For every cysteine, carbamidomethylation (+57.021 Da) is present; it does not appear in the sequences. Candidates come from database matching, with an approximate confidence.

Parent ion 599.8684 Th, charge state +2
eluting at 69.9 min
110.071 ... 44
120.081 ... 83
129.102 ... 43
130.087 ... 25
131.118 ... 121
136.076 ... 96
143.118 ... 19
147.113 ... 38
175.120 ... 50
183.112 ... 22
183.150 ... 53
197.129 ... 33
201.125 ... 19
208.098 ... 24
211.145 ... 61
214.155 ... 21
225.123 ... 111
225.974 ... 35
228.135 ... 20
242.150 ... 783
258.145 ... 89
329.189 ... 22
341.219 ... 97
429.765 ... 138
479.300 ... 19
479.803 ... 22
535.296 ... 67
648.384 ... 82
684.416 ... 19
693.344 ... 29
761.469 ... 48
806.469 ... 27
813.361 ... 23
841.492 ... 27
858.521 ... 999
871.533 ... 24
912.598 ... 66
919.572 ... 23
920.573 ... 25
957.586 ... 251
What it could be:
  LQVPLIFNVR [near certain, 99%]
PTMs: none; Calculated monoisotopic mass: 1197.7234 Da; Error: -0.9 ppm; Bonds covered: 6 of 9; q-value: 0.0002; Neutral mass: 1197.722 Da; Residues the ladder does not order: L1-Q2, F7-V9
Matched peaks:
- y7, 858.521
- b2, 242.150
- y8, 957.586
- y7++, 429.765
- b2-NH3, 225.123
- b3, 341.219
- imm(F), 120.081
- y5, 648.384
- y4, 535.296
- PL internal, 211.145
- PL-CO internal, 183.150
- y1, 175.120
- y6, 761.469
- VP internal, 197.129
- y7-NH3, 841.492
- y8++ isotope, 479.803
- a2, 214.155
- QV internal, 228.135
- y8++, 479.300

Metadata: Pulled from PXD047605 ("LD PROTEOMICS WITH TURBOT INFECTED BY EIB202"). Species of origin: Scophthalmus maximus. Sample conditions: material: liver lipid droplets; time: 48 hours post-injection; treatment: PBS injection (control). Protease for the digest: trypsin. Instrument: Q Exactive HF, HCD.